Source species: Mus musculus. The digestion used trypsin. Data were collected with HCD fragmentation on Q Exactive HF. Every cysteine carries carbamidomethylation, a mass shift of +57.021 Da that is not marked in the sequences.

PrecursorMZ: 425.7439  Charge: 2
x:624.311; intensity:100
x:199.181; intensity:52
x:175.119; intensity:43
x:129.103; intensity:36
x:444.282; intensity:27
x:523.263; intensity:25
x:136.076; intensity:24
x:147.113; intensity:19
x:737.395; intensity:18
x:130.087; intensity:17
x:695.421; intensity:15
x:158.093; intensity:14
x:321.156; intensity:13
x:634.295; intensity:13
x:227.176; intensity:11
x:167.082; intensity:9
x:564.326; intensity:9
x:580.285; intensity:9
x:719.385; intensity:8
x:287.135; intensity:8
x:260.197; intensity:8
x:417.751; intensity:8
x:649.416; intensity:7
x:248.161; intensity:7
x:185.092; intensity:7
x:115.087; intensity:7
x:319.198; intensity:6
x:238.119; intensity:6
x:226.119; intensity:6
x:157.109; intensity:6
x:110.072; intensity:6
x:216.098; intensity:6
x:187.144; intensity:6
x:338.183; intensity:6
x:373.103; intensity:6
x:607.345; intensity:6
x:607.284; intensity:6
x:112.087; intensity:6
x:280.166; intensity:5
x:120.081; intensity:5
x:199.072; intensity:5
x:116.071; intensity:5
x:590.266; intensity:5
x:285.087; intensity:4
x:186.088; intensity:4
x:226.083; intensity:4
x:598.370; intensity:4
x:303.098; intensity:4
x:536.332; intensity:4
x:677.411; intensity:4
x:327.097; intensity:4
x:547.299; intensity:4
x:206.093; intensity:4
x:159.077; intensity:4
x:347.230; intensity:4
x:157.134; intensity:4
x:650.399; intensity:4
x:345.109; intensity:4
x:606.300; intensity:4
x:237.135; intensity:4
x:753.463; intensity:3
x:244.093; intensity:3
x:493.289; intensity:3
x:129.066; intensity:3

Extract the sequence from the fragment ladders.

The precursor ion (m/z 425.7439, charge 2+) has a neutral mass of 849.473 Da.

y ladder (C-terminus first), start = water + proton (19.018):
y1 175.119: +156.101 = R
y2 338.183: +163.064 = Y
y4 523.263: +185.080 = a gap that could be A + N, or G + Q
y5 624.311: +101.048 = T
y6 737.395: +113.084 = L/I
Delta (MH+ - last y): 113.09 = L/I

These singly charged ions give only part of the sequence: LLT<gap 185.080>YR. L = Leu or Ile.

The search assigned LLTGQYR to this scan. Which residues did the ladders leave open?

185.080: GQ, 185.080 by calculation
The whole peptide comes to 849.471 Da, against 849.473 measured.

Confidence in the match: near certain, 99%
Marked peaks: 112.087: R-NH3 immonium, 136.076: Y immonium, 157.109: y(1)-H2O, 158.093: y(1)-NH3, 159.077: TG internal, 175.119: y(1), 186.088: GQ internal, 199.181: a(2), 227.176: b(2), 287.135: TGQ internal, 321.156: y(2)-NH3, 338.183: y(2), 523.263: y(4), 606.300: y(5)-H2O, 607.284: y(5)-NH3, 624.311: y(5), 719.385: y(6)-H2O, 737.395: y(6)